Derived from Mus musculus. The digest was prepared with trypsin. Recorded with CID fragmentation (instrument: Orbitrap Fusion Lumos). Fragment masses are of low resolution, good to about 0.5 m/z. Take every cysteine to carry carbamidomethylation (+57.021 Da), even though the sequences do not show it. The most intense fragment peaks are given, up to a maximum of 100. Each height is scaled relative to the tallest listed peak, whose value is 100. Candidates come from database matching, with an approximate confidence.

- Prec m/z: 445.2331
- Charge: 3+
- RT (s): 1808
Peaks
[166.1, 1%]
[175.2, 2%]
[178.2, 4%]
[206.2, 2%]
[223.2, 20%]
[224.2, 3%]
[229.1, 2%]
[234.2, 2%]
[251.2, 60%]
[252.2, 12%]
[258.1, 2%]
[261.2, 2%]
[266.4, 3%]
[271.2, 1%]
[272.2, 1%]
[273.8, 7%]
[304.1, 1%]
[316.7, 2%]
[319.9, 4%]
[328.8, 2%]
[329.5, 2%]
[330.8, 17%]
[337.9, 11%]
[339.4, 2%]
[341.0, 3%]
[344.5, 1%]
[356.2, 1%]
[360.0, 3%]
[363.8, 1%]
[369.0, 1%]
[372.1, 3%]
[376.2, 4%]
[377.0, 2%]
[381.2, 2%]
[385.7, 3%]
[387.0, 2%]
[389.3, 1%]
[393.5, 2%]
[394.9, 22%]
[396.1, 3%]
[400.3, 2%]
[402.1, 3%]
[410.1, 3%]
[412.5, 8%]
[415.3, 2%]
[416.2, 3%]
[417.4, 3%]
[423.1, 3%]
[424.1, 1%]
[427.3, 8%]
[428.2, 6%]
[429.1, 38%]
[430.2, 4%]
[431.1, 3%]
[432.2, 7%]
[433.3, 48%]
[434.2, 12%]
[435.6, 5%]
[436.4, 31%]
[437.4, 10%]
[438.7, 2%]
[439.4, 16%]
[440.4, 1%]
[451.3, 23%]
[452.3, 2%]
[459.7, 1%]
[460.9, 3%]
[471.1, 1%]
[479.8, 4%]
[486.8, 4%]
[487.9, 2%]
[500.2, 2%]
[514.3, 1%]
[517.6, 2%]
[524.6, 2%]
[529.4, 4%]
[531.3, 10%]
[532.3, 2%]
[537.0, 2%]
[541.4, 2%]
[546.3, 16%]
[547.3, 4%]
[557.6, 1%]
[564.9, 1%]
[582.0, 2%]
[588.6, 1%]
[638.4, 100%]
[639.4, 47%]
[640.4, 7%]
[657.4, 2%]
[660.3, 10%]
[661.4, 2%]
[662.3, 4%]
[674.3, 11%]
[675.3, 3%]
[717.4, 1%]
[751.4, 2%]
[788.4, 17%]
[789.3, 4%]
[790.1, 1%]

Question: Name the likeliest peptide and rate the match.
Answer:
#1 RFQVEQIGDNK 0.99

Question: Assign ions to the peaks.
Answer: [(273.8, "y5++"), (330.8, "b5++"), (337.9, "y6++"), (376.2, "y3"), (394.9, "b6++"), (416.2, "y4-NH3"), (432.2, "b3"), (433.3, "y4"), (434.2, "y4 isotope"), (439.4, "precursor-H2O+++"), (451.3, "b7++"), (479.8, "b8++"), (531.3, "b4"), (532.3, "b4 isotope"), (546.3, "y5"), (547.3, "y5 isotope"), (660.3, "b5"), (661.4, "b5 isotope"), (674.3, "y6"), (675.3, "y6 isotope"), (788.4, "b6"), (789.3, "b6 isotope")]

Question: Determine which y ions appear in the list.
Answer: y3, y4, y5 and y6.

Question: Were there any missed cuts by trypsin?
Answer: 1, after R1.

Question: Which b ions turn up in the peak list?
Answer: b3, b4, b5, b6, b7 and b8.

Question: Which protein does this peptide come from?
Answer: Dystonin (Dst, Q91ZU6), residues 7116 to 7126.